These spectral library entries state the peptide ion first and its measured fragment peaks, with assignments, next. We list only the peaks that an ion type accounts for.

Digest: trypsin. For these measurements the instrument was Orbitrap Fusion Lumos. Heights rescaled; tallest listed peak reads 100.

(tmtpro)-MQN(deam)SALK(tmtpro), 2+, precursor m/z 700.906
305.214 21 whole tag
408.260 12 a1
436.255 37 b1
451.320 48 y1
536.318 8 a2
564.314 26 b2
564.401 17 y2
635.443 17 y3
679.340 87 b3
691.900 9 precursor-H2O^2
722.472 100 y4
766.375 16 b4
837.408 18 b5
837.501 35 y5
922.500 5 a6
947.548 4 y6-H2O
948.539 8 y6-NH3
950.493 23 b6
965.556 14 y6
ID confidence: secure, 99%